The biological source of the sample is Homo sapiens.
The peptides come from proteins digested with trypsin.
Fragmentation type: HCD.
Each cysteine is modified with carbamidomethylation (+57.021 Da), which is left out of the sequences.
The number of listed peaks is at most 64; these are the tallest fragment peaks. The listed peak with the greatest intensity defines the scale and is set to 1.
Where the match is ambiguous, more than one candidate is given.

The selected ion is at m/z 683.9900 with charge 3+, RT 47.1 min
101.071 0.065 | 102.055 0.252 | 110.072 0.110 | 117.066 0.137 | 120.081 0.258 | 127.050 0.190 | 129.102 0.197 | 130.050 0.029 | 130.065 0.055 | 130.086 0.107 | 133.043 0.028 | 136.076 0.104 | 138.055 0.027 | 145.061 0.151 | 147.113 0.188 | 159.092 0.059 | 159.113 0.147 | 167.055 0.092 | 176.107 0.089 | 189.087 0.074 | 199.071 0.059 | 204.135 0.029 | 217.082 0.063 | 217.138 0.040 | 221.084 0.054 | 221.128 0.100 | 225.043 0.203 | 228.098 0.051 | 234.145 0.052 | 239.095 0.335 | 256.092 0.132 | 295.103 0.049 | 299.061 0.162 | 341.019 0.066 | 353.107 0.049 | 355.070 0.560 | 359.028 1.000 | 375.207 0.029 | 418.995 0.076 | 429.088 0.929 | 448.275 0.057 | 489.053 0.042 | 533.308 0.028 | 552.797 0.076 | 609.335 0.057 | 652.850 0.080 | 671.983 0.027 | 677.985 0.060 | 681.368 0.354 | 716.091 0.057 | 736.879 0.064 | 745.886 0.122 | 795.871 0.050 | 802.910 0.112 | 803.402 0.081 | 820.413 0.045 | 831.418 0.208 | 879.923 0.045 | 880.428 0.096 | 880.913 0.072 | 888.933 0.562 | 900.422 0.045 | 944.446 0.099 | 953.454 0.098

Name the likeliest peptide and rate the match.
GSEN[Deamidated]GNEGSLLEREESTLK (very strong)

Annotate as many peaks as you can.
| m/z | ion |
|---|---|
| 147.113 | y1 +K |
| 448.275 | y4 +STL |
| 552.797 | y9^2 |
| 609.335 | y10^2 +L |
| 652.850 | y11^2 +S |
| 681.368 | y12^2 +G |
| 745.886 | y13^2 +E |
| 802.910 | y14^2 +N |
| 831.418 | y15^2 +G |
| 888.933 | y16^2 +N[Deamidated] |
| 953.454 | y17^2 +E |
| 145.061 | b2 +GS |
| 129.102 | y1-H2O |
| 130.086 | y1-NH3 |
| 736.879 | y13-H2O^2 |
| 879.923 | y16-H2O^2 |
| 880.428 | y16-NH3^2 |
| 944.446 | y17-H2O^2 |
| 127.050 | b2-H2O |
| 256.092 | b3-H2O |
| 117.066 | a2 |
| 677.985 | precursor-H2O^3 |
| 102.055 | immonium E |